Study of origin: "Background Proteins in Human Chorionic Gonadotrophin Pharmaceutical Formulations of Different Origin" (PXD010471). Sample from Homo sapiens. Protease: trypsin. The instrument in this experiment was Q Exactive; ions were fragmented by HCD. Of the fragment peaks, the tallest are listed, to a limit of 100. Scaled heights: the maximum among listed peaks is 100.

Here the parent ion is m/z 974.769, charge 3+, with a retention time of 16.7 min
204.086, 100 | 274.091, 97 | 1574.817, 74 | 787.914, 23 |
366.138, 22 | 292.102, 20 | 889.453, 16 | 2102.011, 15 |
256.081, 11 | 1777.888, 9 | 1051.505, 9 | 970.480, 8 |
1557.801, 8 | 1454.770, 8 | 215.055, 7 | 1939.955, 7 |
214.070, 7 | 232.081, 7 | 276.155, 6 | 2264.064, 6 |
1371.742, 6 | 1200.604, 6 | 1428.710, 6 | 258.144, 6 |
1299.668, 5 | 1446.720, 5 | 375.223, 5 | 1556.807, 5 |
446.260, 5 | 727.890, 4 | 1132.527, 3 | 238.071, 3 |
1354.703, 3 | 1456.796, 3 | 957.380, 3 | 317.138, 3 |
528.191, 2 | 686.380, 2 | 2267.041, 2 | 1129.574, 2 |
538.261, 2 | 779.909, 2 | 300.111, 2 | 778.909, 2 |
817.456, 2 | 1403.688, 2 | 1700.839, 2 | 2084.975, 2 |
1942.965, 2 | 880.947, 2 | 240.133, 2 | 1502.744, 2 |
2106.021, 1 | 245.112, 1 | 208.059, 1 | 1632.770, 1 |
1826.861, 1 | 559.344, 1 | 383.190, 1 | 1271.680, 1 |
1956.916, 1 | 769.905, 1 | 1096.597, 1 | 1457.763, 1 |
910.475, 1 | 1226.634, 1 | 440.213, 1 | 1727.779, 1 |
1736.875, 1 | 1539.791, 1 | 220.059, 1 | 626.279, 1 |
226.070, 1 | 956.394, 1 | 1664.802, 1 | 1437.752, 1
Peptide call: C[Carbamidomethyl]RPIN[Glycan:HexNAc3Hex4NeuAc1]ATLAVEK isolated at M+2
P(correct): 90%
Alternative assignments: n/a
Theoretical neutral mass: 2919.2789 Da
Explained intensity: 76%
Bond coverage: 5 of 11
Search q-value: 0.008
Neutral mass: 2921.285 Da (M+2 peak)
Residues whose order the peaks leave open: C1-R2, P3-T7, E11-K12
Peaks accounted for: 204.086 (ox HexNAc), 258.144 (y2-H2O), 274.091 (ox NeuAc-H2O), 276.155 (y2), 292.102 (ox NeuAc), 300.111 (b2-NH3), 317.138 (b2), 366.138 (ox HexHexNAc), 375.223 (y3), 446.260 (y4), 528.191 (ox Hex2HexNAc), 559.344 (y5), 787.914 (Y1(2+)), 889.453 (Y2(2+)), 970.480 (Y3(2+)), 1051.505 (Y4(2+)), 1096.597 (b10), 1132.527 (Y5(2+)), 1371.742 (Y0), 1574.817 (Y1), 1777.888 (Y2), 1939.955 (Y3), 2102.011 (Y4), 2264.064 (Y5)